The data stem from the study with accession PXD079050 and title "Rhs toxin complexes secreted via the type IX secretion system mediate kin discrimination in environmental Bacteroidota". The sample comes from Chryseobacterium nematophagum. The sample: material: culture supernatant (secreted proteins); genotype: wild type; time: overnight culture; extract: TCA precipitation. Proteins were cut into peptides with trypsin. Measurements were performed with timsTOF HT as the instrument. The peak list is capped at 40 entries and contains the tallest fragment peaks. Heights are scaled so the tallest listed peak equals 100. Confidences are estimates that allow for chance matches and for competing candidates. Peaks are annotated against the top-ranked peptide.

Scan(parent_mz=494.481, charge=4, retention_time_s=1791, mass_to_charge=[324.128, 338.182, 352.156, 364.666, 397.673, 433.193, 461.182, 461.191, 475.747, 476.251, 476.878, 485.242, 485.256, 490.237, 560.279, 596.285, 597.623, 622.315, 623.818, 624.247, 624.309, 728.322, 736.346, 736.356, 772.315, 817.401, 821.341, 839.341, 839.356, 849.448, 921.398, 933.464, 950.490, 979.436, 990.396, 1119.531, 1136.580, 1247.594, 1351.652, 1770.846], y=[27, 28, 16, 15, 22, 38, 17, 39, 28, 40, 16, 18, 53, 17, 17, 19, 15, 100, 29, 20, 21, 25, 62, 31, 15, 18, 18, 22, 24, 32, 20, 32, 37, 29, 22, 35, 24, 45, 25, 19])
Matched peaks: 338.182 -> y2 | 485.256 -> y3 | 622.315 -> y4 | 736.356 -> y5 | 849.448 -> y6 | 950.490 -> y7 | 475.747 -> y7++ | 1136.580 -> y8 | 1351.652 -> y10 | 324.128 -> b3 | 461.191 -> b4 | 624.247 -> b5 | 839.341 -> b7 | 933.464 -> y7-NH3 | 1119.531 -> y8-NH3 | 560.279 -> y8-NH3++ | 1247.594 -> y9-NH3 | 623.818 -> y9-H2O++ | 624.309 -> y9-NH3++ | 817.401 -> y12-H2O++ | 1770.846 -> y13-H2O | 821.341 -> b7-H2O | 433.193 -> a4
Peptide matches:
- GEHHYSQWTINHFYR: 99%
Formula: C91H119N27O24
Theoretical neutral mass: 1973.8921 Da
Bonds covered: 10 of 14
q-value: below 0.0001
From protein: Glycoside hydrolase family 97 protein (D1632_09160, A0A3M7LCK0)
Residues: 469-483
Species: Chryseobacterium nematophagum